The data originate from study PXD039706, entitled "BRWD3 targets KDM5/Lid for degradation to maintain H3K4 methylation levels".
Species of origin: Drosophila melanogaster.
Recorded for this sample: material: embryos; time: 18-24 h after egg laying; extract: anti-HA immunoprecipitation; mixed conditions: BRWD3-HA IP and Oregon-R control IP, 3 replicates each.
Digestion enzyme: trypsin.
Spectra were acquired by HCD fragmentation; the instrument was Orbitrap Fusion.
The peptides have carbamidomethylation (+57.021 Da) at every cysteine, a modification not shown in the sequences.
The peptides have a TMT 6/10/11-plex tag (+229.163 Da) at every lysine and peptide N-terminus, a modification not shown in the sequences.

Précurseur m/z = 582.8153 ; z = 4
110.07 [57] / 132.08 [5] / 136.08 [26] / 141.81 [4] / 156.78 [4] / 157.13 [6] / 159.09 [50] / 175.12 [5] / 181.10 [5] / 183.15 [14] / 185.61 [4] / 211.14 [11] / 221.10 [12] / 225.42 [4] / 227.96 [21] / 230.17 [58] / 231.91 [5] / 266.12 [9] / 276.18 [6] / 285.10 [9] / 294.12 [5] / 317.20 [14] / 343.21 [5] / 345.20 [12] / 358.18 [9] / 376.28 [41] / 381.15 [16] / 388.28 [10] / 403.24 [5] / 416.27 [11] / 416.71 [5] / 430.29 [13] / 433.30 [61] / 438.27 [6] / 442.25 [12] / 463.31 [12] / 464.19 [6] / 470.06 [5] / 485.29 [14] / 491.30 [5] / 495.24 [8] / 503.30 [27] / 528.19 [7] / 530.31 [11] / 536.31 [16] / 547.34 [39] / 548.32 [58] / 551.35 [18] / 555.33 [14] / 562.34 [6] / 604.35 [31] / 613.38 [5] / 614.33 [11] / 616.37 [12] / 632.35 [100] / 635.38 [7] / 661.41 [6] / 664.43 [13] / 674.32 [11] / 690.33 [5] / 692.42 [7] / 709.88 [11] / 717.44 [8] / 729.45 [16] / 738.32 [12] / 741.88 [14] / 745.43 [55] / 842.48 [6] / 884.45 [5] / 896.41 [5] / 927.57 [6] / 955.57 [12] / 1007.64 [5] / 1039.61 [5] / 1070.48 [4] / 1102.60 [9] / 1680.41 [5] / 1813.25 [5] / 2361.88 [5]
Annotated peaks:
376.28: y(1)
433.30: y(2)
547.34: y(3)
317.20: b(1)
416.27: b(2)
503.30: b(3)
632.35: b(4)
745.43: b(5)
842.48: b(6)
955.57: b(7)
1102.60: b(8)
741.88: b(11) 2+
530.31: y(3)-NH3
485.29: b(3)-H2O
614.33: b(4)-H2O
388.28: a(2)
604.35: a(4)
717.44: a(5)
927.57: a(7)
183.15: LP-CO internal
211.14: LP internal
266.12: HQ internal
285.10: M[Oxidation]H internal
358.18: PIM[Oxidation] internal
381.15: HQD internal
495.24: PIM[Oxidation]H internal
528.19: M[Oxidation]HQD internal
738.32: PIM[Oxidation]HQD internal
110.07: imm. H
159.09: imm. W
230.17: cleaved tag
Peptide: SVSELPIM[Oxidation]HQDWLNGK (confidence 99%)
PTMs: oxidation on M8
Chemical formula: C98[13C]8H168N24[15N]2O30S
Theoretical neutral mass: 2327.2349 Da
Precursor error: -1.2 ppm
Share of listed intensity explained: 63%
Residues the ladder does not order: H9-D11, W12-L13